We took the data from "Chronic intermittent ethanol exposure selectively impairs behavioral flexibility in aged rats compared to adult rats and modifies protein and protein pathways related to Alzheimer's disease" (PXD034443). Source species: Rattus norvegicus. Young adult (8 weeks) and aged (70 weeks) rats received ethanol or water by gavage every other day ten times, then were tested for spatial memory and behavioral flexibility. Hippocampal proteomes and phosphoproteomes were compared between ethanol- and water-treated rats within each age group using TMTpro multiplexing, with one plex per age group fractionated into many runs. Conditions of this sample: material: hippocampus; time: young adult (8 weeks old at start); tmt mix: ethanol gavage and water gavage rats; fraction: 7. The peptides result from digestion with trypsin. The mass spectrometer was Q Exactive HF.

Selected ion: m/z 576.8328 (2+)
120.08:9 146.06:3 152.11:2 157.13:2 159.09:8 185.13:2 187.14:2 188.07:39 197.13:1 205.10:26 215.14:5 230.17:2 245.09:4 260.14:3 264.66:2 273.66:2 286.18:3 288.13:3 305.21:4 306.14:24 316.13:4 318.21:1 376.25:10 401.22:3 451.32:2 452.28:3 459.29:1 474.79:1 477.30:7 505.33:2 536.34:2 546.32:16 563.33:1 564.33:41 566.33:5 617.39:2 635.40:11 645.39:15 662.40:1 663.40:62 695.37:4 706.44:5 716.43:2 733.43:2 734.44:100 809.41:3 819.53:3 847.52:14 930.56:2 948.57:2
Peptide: [+304.2071]-ATSVALTW
ID confidence: very strong
PTMs: a TMTpro tag on the N-terminus | Chemical formula: C47[13C]7H86N10[15N]2O15 | Theoretical neutral mass: 1151.6511 Da | Matched intensity: 80% | Backbone bonds with an ion: 7 of 7 | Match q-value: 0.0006 | Source protein: Contactin-1 (Cntn1, Q63198) | Position in protein: 619-626 | Observed mass: 1151.651 Da | Cleavage: one end was not made by the enzyme | Order not fixed by the main ion series: none
Annotation: 157.13 [int. AL-28] | 159.09 [imm(W)] | 185.13 [int. AL] | 187.14 [int. LT-28] | 197.13 [int. LT-18] | 205.10 [y1] | 215.14 [int. LT] | 286.18 [int. ALT] | 288.13 [y2-18] | 305.21 [cleaved tag] | 306.14 [y2] | 376.25 [b1] | 401.22 [y3-18] | 459.29 [b2-18] | 477.30 [b2] | 536.34 [a3] | 546.32 [b3-18] | 564.33 [b3] | 635.40 [a4] | 645.39 [b4-18] | 663.40 [b4] | 706.44 [a5] | 716.43 [b5-18] | 734.44 [b5] | 819.53 [a6] | 847.52 [b6] | 930.56 [b7-18] | 948.57 [b7]